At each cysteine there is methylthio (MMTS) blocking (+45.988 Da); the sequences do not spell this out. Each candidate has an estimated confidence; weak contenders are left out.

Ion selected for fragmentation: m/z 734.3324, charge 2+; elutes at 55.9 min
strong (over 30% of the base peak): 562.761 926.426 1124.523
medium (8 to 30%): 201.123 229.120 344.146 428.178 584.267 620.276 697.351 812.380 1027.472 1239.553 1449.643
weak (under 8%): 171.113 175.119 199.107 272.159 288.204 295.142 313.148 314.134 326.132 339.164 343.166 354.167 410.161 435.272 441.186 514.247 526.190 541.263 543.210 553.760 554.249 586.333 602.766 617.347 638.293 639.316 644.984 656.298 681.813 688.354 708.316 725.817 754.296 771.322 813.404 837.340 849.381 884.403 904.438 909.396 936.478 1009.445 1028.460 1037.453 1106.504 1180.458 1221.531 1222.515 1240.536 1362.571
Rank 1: DLDPTNDICFLR, probability 99%
Modified residues: only the fixed ones; Theoretical neutral mass: 1466.6534 Da; Precursor mass error: -2.1 ppm; Bond coverage: 10 of 11; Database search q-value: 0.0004; Protein match: Dynein light chain roadblock (Tb09.211.4920, Q38D18); Organism: Trypanosoma brucei
Identified fragments: 175.119 -> y1, 288.204 -> y2, 435.272 -> y3, 584.267 -> y4, 697.351 -> y5, 812.380 -> y6, 926.426 -> y7, 1027.472 -> y8, 514.247 -> y8²⁺, 1124.523 -> y9, 562.761 -> y9²⁺, 1239.553 -> y10, 620.276 -> y10²⁺, 229.120 -> b2, 344.146 -> b3, 656.298 -> b6, 771.322 -> b7, 884.403 -> b8, 1180.458 -> b10, 909.396 -> y7-NH3, 1009.445 -> y8-H2O, 1106.504 -> y9-H2O, 553.760 -> y9-H2O²⁺, 554.249 -> y9-NH3²⁺, 1221.531 -> y10-H2O, 1222.515 -> y10-NH3, 326.132 -> b3-H2O, 638.293 -> b6-H2O, 754.296 -> b7-NH3, 201.123 -> a2, 725.817 -> p-NH3²⁺, 171.113 -> PT-CO internal, 199.107 -> PT internal, 295.142 -> PTN-H2O internal, 313.148 -> PTN internal, 314.134 -> DPT internal, 343.166 -> NDI internal, 410.161 -> ICF internal, 428.178 -> DPTN internal, 541.263 -> PTNDI internal, 1028.460 -> y8 13C, 1240.536 -> y10 13C

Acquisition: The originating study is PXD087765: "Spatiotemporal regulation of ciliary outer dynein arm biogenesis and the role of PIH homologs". The sample was sourced from Trypanosoma brucei. Sample details: genotype: PIH1D1 RNAi knockdown. The peptides result from digestion with trypsin. Measurements were performed with TripleTOF 5600 as the instrument.